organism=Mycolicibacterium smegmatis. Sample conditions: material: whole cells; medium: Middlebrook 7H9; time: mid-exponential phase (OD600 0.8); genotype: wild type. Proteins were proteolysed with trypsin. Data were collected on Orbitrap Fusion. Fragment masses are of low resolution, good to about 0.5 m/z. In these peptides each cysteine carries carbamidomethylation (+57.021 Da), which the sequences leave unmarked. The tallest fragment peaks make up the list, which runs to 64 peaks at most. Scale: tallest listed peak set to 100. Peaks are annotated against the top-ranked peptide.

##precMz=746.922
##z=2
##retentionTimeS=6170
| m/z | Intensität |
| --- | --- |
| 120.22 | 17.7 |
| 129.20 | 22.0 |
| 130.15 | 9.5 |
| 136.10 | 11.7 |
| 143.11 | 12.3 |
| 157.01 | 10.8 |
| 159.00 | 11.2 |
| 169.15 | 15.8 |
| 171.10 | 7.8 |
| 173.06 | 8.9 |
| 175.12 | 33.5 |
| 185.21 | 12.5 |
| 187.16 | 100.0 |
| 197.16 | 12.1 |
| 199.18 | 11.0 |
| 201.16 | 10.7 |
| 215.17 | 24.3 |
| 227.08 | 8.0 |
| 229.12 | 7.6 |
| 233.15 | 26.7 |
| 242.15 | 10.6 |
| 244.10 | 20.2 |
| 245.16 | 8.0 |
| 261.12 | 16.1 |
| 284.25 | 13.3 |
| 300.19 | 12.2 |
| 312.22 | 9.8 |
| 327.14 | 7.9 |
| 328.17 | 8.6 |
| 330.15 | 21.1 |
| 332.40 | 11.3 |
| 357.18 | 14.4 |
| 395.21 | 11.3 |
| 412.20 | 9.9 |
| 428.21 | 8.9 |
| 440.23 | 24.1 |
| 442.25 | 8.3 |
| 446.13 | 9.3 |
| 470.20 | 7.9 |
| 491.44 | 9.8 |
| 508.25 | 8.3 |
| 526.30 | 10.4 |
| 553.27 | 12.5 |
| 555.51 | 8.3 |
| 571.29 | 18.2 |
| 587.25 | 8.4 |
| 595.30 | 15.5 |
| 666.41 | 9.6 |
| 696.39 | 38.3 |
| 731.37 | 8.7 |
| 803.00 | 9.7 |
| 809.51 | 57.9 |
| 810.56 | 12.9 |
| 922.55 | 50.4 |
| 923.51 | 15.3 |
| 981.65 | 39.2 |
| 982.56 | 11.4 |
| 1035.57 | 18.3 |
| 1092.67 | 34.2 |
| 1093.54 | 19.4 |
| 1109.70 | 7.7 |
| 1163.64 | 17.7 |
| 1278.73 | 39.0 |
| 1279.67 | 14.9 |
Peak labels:
y1: 175.12
y3: 395.21
y4: 508.25
y5: 595.30
y6: 696.39
y7: 809.51
y8: 922.55
y9: 1035.57
y10: 1092.67
y11: 1163.64
y12: 1278.73
b2: 215.17
b3: 330.15
b6: 571.29
b2-H2O: 197.16
b3-H2O: 312.22
b5-H2O: 440.23
b6-H2O: 553.27
b7-H2O: 666.41
a2: 187.16
Imm-Y: 136.10
y7 M+1: 810.56
y8 M+1: 923.51
y10 M+1: 1093.54
y12 M+1: 1279.67
Suggested sequence: TLDAGLLLTSIGYR
How sure: 99%
Next best: nothing close
PTMs: none
Formula: C67H113N17O21
Intensity explained: 57%
Cleavages seen: 11 of 13
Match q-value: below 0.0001
Species: Mycolicibacterium smegmatis
Order taken from the database: T1-L2, G12-Y13